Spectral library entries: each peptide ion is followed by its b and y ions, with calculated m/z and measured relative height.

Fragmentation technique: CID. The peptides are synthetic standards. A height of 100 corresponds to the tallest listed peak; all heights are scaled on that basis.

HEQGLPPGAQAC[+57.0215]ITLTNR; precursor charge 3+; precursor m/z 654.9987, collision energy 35
226.598	2	b4^2+
267.109	2	b2
283.140	1	b5^2+
289.162	12	y2
331.666	2	b6^2+
359.216	3	y6^2+
380.193	3	b7^2+
390.210	41	y3
395.167	6	b3
408.704	3	b8^2+
439.232	4	y7^2+
444.222	7	b9^2+
452.189	5	b4
474.750	13	y8^2+
503.294	31	y4
508.251	11	b10^2+
538.779	9	y9^2+
543.770	52	b11^2+
565.273	83	b5
574.298	27	y10^2+
602.809	3	y11^2+
604.341	48	y5
623.785	37	b12^2+
662.326	2	b6
680.327	76	b13^2+
699.862	100	y13^2+
717.425	22	y6
730.851	59	b14^2+
759.378	3	b7
784.914	3	y15^2+
787.393	56	b15^2+
816.400	8	b8
837.917	36	b16^2+
848.944	3	y16^2+
877.456	31	y7
887.437	8	b9
894.939	12	b17^2+
948.493	19	y8
1015.496	7	b10
1076.552	4	y9
1086.533	7	b11
1246.563	2	b12

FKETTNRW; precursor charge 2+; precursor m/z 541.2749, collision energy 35
205.097	1	y1
276.171	25	b2
361.198	2	y2
405.213	19	b3
439.230	9	b7^2+
467.741	25	y7^2+
475.241	6	y3
506.261	4	b4
576.289	12	y4
607.309	2	b5
677.337	41	y5
806.379	100	y6
877.453	1	b7

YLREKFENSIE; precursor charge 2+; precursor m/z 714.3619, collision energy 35
261.145	10	y2
277.155	8	b2
345.700	1	b5^2+
348.177	3	y3
419.235	7	b6^2+
433.256	14	b3
433.716	4	y7^2+
462.219	8	y4
483.756	7	b7^2+
498.238	3	y8^2+
540.777	26	b8^2+
562.298	19	b4
576.288	22	y9^2+
584.293	47	b9^2+
591.262	17	y5
632.830	53	y10^2+
640.835	100	b10^2+
690.393	53	b5
738.330	6	y6
837.462	28	b6
866.425	6	y7
966.504	53	b7
995.468	7	y8
1080.547	21	b8
1151.569	11	y9
1167.579	7	b9
1264.653	1	y10
1280.663	3	b10

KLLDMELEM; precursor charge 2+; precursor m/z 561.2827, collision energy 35
242.186	1	b2
279.101	18	y2
355.270	10	b3
392.185	12	y3
422.236	7	b7^2+
470.297	11	b4
486.757	35	b8^2+
521.228	18	y4
601.338	20	b5
652.268	5	y5
730.380	21	b6
767.295	8	y6
843.464	53	b7
880.379	4	y7
972.507	100	b8

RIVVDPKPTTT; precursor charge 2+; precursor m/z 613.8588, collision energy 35
419.214	13	y4
468.329	2	b4
503.806	1	b9^2+
554.330	4	b10^2+
583.356	100	b5
644.361	78	y6
808.504	9	b7

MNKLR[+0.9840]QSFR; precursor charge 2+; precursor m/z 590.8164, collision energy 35
175.119	3	y1
246.091	8	b2
322.187	8	y2
322.681	1	b5^2+
374.186	20	b3
404.227	1	y6^2+
409.219	19	y3
468.275	49	y7^2+
487.270	40	b4
503.761	8	b8^2+
525.296	16	y8^2+
537.278	100	y4
644.355	6	b5
694.363	46	y5
772.413	6	b6
807.447	54	y6
859.445	3	b7
935.542	11	y7
1006.514	6	b8
1049.585	2	y8

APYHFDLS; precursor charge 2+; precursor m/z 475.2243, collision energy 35
169.097	3	b2
219.134	9	y2
334.161	1	y3
366.161	8	b6^2+
391.179	1	y6^2+
422.703	100	b7^2+
439.706	23	y7^2+
469.219	19	b4
616.288	5	b5
618.288	2	y5
731.315	22	b6
781.352	7	y6
844.399	58	b7
878.404	1	y7